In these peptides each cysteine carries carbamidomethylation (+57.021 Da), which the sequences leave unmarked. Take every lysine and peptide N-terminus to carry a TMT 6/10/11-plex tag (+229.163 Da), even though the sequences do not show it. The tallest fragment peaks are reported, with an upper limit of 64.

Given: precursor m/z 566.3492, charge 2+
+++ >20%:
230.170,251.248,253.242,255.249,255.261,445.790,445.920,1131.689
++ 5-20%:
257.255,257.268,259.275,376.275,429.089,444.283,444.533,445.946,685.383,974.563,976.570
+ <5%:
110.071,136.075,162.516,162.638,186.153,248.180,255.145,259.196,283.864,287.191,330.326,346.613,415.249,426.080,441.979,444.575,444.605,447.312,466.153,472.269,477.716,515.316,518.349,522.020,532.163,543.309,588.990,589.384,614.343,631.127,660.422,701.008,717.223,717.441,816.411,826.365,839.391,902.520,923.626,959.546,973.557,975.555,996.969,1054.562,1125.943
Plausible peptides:
1. GQGAAAAK (confidence 0.90)
Mods: only the fixed ones
Molecular formula: C43[13C]8H88N12[15N]2O14
Monoisotopic mass: 1130.6814 Da
Precursor mass error: +2.2 ppm
Backbone bonds with an ion: 7 of 7
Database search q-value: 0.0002
Source protein: Coiled-coil and C2 domain-containing protein 1B (A0A3Q2D0E6)
Protein positions: 13-20
Species: Cyprinodon variegatus
Observed mass: 1130.684 Da
Stretches of unproven order: none
Explained peaks: 230.170 = intact tag, 259.196 = a1, 287.191 = b1, 376.275 = y1, 415.249 = b2, 447.312 = y2, 472.269 = b3, 515.316 = a4, 518.349 = y3, 543.309 = b4, 589.384 = y4, 614.343 = b5, 660.422 = y5, 685.383 = b6, 717.441 = y6, 1131.689 = precursor

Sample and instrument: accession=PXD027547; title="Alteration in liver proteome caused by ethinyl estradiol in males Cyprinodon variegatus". Organism(s): Cyprinodon variegatus. Experimental condition: run type: fraction series; material: liver; sex: male; TMT mix: 5 ethinyl estradiol 100 ng/L pools and 5 solvent control (DMSO) pools; time: 7 days exposure. Digestion: trypsin. These spectra were measured on LTQ Orbitrap Elite.